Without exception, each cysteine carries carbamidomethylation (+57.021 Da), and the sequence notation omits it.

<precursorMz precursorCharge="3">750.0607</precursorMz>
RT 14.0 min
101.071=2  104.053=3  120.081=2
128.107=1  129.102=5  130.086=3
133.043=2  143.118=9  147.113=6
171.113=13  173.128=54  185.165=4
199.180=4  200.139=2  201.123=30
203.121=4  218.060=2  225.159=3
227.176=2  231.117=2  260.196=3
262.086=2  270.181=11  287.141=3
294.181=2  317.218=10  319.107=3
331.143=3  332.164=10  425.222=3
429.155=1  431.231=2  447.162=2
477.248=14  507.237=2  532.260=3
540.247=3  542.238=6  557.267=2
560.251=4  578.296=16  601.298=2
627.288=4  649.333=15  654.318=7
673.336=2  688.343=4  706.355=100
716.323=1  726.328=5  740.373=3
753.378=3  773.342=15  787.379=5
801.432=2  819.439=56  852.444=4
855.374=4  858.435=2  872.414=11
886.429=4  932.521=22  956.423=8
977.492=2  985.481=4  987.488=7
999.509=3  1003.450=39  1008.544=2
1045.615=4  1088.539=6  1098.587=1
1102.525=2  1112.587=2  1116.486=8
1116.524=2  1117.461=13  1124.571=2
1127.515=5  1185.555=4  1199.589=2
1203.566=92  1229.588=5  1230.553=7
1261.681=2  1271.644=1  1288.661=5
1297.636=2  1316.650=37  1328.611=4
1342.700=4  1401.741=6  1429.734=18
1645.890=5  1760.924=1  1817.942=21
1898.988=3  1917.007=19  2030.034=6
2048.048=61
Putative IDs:
1) TVMVGDRLDTDILLGATCGLK | firm, 99%
Molecular formula: C95H166N26O32S2
Error: -0.0 ppm
Share of listed intensity explained: 74%
Measured neutral mass: 2247.160 Da
Order not shown by the fragments: T1-V2, R7-D9
Ions assigned: imm M 104.053; y1-H2O 129.102; y1-NH3 130.086; imm C(cam) 133.043; int(LG-CO) 143.118; y1 147.113; int(LG) 171.113; a2 173.128; int(IL-CO) 199.180; b2 201.123; int(VM-CO) 203.121; int(CG) 218.060; int(IL) 227.176; int(VM) 231.117; y2 260.196; int(TC) 262.086; y3 317.218; int(TCG) 319.107; int(CGL) 331.143; b3 332.164; b4 431.231; y4 477.248; y5 578.296; y6 649.333; y7-H2O 688.343; y7 706.355; y8-H2O 801.432; y8 819.439; y9 932.521; b9 987.488; y10 1045.615; b10 1088.539; b11-H2O 1185.555; b11 1203.566; y12 1261.681; a12 1288.661; b12 1316.650; a13 1401.741; b13 1429.734; y15 1645.890; y16 1760.924; y17 1817.942; y18-H2O 1898.988; y18 1917.007; y19-H2O 2030.034; y19 2048.048

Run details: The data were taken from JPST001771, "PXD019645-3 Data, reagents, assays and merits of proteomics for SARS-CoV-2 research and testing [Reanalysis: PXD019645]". Experimental condition: material: cells. The protein sample was treated with trypsin for digestion. Mass spectrometer: Orbitrap Fusion Lumos.